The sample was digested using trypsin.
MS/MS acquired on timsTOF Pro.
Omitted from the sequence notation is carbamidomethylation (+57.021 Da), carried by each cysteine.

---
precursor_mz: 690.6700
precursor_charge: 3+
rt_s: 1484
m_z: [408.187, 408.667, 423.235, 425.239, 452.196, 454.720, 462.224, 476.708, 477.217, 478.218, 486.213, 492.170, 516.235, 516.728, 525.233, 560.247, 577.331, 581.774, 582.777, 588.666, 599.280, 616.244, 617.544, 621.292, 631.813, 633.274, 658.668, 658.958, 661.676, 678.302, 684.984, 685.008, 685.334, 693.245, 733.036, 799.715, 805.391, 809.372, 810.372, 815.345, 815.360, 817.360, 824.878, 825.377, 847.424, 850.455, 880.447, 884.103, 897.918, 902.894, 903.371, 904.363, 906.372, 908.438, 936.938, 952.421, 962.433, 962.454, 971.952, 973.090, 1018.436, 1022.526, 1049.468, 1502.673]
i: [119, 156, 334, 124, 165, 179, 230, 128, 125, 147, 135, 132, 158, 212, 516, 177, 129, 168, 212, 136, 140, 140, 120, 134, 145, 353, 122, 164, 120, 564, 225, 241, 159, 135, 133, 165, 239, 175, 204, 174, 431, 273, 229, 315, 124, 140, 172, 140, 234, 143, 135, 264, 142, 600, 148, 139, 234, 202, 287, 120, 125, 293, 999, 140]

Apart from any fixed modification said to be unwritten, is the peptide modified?
No, none.

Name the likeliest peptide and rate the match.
{"KFFQEEVIPHHSEWEK": 0.99}

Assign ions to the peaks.
* 408.187 = y6++
* 423.235 = b3
* 454.720 = b7++
* 462.224 = y3
* 476.708 = y7++
* 486.213 = int(QEEV)
* 516.235 = y8-H2O++
* 516.728 = y8-NH3++
* 525.233 = y8++
* 581.774 = y9++
* 678.302 = y5
* 685.008 = precursor-NH3+++
* 809.372 = b6
* 815.360 = y6
* 880.447 = a7
* 897.918 = b14++
* 908.438 = b7
* 952.421 = y7
* 962.454 = b15++
* 1049.468 = y8
* 1502.673 = y12-NH3

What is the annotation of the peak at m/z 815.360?
The signal at m/z 815.360 is annotated y6: the last 6 residues (HSEWEK), charge 1+.

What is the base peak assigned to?
Identity of m/z 1049.468: y8 - the last 8 residues (PHHSEWEK), charge 1+.

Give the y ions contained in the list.
y3, y5, y6, y7, y8 and y9.

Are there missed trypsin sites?
Missed sites: 1, after K1.